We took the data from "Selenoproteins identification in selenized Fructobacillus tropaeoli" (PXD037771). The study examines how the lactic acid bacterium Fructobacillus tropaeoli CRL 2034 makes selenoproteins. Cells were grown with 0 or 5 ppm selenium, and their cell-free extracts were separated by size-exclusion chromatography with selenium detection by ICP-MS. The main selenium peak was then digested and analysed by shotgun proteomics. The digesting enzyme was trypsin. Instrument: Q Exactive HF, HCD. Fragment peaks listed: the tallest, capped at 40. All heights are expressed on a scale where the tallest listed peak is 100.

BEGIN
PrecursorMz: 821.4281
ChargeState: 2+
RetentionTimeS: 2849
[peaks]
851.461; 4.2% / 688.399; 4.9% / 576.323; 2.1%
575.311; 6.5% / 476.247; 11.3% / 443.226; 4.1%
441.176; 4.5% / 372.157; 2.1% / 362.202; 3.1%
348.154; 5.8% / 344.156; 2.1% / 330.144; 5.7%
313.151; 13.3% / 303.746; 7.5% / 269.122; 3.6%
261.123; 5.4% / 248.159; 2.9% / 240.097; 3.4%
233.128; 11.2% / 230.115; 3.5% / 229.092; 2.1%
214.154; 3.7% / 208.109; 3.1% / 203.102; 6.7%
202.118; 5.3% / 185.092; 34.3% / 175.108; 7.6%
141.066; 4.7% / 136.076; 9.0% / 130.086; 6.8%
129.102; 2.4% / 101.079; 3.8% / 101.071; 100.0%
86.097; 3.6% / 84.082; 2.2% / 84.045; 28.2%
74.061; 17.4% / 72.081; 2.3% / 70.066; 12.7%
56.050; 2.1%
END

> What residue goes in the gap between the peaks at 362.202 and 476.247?
gap=114.045; residue=asparagine (N); residue mass=114.043

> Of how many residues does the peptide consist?
Residues: 14.

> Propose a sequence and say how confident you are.
TTQPYSIYLVNNTK (very high, 99%)

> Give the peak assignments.
101.071: imm(Q); 185.092: b2-H2O; 84.045: imm(Q-NH3); 74.061: a1; 313.151: b3-H2O; 70.066: imm(P); 476.247: y4; 233.128: internal PY-CO; 136.076: imm(Y); 175.108: a2; 130.086: y1-NH3; 203.102: b2; 575.311: y5; 348.154: internal PYS; 330.144: internal PYS-H2O; 261.123: internal PY; 202.118: internal TQ-CO; 688.399: y6; 851.461: y7; 86.097: imm(L/I); 230.115: internal TQ; 362.202: y3; 248.159: y2; 129.102: y1-H2O; 72.081: imm(V); 84.082: imm(K-NH3); 229.092: internal NN

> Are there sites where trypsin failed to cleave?
There are none.

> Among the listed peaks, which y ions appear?
y2, y3, y4, y5, y6 and y7.